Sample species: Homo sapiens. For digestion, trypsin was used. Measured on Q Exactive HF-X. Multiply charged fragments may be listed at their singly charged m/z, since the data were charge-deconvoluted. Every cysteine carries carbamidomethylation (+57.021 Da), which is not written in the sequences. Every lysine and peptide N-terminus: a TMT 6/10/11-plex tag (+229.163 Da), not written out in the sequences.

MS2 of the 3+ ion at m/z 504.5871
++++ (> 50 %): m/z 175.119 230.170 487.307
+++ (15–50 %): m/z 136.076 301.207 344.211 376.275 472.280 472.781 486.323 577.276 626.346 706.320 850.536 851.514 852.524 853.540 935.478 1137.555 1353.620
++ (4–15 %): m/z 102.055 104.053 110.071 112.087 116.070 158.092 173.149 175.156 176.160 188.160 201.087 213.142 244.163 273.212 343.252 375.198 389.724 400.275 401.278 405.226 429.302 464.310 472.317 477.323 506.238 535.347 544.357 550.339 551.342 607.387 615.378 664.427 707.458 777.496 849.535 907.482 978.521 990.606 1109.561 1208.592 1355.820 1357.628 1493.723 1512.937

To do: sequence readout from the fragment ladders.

The neutral mass of the precursor (m/z 504.5871, 3+) is 1510.739 Da.

y series | from C-terminus | start H2O + H+ (19.018):
y1 175.119: +156.101 = R
y3 375.198: +200.079 = a gap, perhaps A + E
y4 506.238: +131.040 = M
y5 577.276: +71.038 = A
y6 706.320: +129.044 = E
Whole peptide (MH+) minus the last y ion: 805.43 = an unread stretch

We read the b series from the N-terminus, starting from a proton (1.007):
b? 935.478: +934.471 = an unread stretch
b? 1137.555: +202.077 = a gap, perhaps A + M, or D + S, or T + T
b? 1208.592: +71.037 = A
Delta (MH+ - H2O - last b): 285.14 = a gap, perhaps E + R, or V + W

The complement of y 175.119 lies 129.04 from b 1208.592: E

Reading, N- to C-terminus: [805.43]EAMAER (unresolved stretches are given as masses).

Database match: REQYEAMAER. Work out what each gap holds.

(tmt)-REQY weighs 805.429, for the gap of 805.43.
The peptide's calculated mass is 1510.740 Da.

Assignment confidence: secure, 99%
Ion assignments:
102.055: imm. E
104.053: imm. M
112.087: imm. R-NH3
136.076: imm. Y
158.092: y1-NH3
175.119: y1
230.170: intact tag
375.198: y3
506.238: y4
577.276: y5
615.378: a3
626.346: b3-NH3
706.320: y6
907.482: a5
935.478: b5
1109.561: a7
1137.555: b7
1208.592: b8